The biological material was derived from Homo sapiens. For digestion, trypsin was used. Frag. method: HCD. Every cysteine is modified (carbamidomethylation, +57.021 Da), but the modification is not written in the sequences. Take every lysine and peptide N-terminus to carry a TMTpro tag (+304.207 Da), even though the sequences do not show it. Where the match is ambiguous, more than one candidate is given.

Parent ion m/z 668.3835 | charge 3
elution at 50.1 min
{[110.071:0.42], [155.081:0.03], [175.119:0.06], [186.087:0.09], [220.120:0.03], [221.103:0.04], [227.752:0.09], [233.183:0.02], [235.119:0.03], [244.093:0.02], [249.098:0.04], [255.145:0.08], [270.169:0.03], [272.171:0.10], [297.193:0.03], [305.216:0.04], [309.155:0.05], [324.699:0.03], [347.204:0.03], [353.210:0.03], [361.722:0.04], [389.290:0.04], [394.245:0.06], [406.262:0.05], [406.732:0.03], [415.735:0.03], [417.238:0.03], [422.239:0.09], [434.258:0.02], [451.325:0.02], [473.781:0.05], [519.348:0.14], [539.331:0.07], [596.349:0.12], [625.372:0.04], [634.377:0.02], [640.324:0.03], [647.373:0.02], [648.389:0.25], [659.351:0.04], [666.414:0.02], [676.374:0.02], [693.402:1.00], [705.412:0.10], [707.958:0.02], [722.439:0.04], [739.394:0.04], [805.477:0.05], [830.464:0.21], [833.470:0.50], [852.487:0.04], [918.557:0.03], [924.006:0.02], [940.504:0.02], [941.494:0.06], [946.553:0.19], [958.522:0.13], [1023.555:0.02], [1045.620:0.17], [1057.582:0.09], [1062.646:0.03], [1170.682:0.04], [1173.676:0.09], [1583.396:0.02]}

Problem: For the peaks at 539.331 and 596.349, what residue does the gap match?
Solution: The separation is 57.018, consistent with glycine (G) at residue mass 57.021.

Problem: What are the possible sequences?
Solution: TLEGQLVQHPGPGIPR (almost certain)

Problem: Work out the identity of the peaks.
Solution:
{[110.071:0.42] [imm H], [155.081:0.03] [int(PG)], [175.119:0.06] [y1], [186.087:0.09] [int(GQ)], [220.120:0.03] [?], [221.103:0.04] [?], [227.752:0.09] [?], [233.183:0.02] [?], [235.119:0.03] [int(HP)], [244.093:0.02] [?], [249.098:0.04] [?], [255.145:0.08] [y2-NH3], [270.169:0.03] [y5++], [272.171:0.10] [y2], [297.193:0.03] [?], [305.216:0.04] [intact tag], [309.155:0.05] [int(PGPG)], [324.699:0.03] [?], [347.204:0.03] [y7++], [353.210:0.03] [?], [361.722:0.04] [?], [389.290:0.04] [?], [394.245:0.06] [?], [406.262:0.05] [b1], [406.732:0.03] [?], [415.735:0.03] [y8++], [417.238:0.03] [?], [422.239:0.09] [int(PGPGI)], [434.258:0.02] [?], [451.325:0.02] [?], [473.781:0.05] [?], [519.348:0.14] [b2], [539.331:0.07] [y5], [596.349:0.12] [y6], [625.372:0.04] [?], [634.377:0.02] [?], [640.324:0.03] [?], [647.373:0.02] [?], [648.389:0.25] [b3], [659.351:0.04] [?], [666.414:0.02] [?], [676.374:0.02] [y7-NH3], [693.402:1.00] [y7], [705.412:0.10] [b4], [707.958:0.02] [?], [722.439:0.04] [?], [739.394:0.04] [?], [805.477:0.05] [a5], [830.464:0.21] [y8], [833.470:0.50] [b5], [852.487:0.04] [?], [918.557:0.03] [a6], [924.006:0.02] [?], [940.504:0.02] [?], [941.494:0.06] [y9-NH3], [946.553:0.19] [b6], [958.522:0.13] [y9], [1023.555:0.02] [?], [1045.620:0.17] [b7], [1057.582:0.09] [y10], [1062.646:0.03] [?], [1170.682:0.04] [y11], [1173.676:0.09] [b8], [1583.396:0.02] [?]}

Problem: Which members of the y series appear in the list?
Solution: y1, y2, y5, y6, y7, y8, y9, y10 and y11.

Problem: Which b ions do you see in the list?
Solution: b1, b2, b3, b4, b5, b6, b7 and b8.

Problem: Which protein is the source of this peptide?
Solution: Unconventional myosin-XVIIIa (MYO18A, Q92614), residues 171 to 186.